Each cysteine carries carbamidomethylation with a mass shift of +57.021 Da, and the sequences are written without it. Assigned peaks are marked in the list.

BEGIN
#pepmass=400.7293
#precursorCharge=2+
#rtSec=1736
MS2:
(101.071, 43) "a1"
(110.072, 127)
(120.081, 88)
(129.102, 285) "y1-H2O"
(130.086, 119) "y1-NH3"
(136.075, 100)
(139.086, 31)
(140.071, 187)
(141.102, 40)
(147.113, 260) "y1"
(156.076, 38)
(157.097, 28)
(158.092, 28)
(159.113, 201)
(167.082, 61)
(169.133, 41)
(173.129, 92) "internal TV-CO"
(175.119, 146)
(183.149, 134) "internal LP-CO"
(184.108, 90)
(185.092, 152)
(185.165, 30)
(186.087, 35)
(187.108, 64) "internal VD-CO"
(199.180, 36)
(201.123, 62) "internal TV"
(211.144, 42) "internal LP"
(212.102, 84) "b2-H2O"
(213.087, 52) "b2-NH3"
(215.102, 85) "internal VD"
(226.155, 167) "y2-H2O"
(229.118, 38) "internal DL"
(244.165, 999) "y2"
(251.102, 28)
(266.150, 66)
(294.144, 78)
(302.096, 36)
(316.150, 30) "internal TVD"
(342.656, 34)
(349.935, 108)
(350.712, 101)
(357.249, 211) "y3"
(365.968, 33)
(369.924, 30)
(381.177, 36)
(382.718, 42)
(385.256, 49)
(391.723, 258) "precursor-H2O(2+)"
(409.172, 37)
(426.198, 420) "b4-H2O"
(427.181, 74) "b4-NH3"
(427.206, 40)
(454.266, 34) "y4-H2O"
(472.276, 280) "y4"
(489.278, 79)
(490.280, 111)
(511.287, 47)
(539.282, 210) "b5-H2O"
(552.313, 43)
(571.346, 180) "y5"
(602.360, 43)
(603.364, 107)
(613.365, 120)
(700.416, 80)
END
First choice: QTVDLPK
Chance of being right: 99%
PTMs: none; Calculated mass: 799.4440 Da; Precursor error: +0.1 ppm; Matched intensity: 60%; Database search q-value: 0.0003; Measured neutral mass: 799.444 Da; Order not fixed by the main ion series: Q1-T2

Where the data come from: Recorded for this sample: organism: Arabidopsis thaliana; strain: Col-0; material: purified chloroplasts from rosette leaves; time: about 9 weeks after sowing; medium: potting mix, short day (10 h light); extract: PreOmics iST lysis, S-trap tryptic digest. The enzyme used for digestion was trypsin. Peptides were fragmented with HCD and the spectra were recorded on Q Exactive HF.